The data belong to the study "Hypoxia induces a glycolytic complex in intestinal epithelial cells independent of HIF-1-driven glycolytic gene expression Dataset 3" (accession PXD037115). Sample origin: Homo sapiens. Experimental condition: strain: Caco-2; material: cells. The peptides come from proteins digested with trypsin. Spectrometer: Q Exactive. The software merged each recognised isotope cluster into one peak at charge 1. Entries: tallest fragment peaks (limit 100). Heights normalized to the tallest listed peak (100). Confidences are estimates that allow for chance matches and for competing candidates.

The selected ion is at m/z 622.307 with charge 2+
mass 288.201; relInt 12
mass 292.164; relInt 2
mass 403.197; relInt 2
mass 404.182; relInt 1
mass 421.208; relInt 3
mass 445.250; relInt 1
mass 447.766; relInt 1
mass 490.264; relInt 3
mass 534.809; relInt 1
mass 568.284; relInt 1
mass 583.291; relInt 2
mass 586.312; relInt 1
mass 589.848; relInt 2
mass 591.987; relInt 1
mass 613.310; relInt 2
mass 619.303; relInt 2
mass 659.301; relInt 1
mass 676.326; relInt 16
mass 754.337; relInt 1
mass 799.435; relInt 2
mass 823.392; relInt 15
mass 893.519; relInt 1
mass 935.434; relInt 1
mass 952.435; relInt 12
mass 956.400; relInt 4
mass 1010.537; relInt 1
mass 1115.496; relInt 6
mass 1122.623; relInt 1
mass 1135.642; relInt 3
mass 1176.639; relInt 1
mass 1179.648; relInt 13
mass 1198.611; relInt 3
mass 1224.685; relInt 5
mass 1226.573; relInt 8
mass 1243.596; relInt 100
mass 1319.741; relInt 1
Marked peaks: {"288.201": "y2+", "490.264": "y4+", "619.303": "y5+", "676.326": "y6+", "823.392": "y7+", "952.435": "y8+", "1115.496": "y9+", "292.164": "b2+", "421.208": "b3+", "754.337": "b6+", "956.400": "b8+", "659.301": "y6-NH3+", "403.197": "b3-H2O+", "404.182": "b3-NH3+", "1243.596": "p+"}
Hits: {"KYEFGESDLR": "99%"}
Formula: C55H82N14O19; Calculated monoisotopic mass: 1242.5881 Da; Bonds covered: 7 of 9; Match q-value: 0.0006; Protein's organism: Homo sapiens; Measured neutral mass: 1242.599 Da; Order not fixed by the main ion series: S7-D8, L9-R10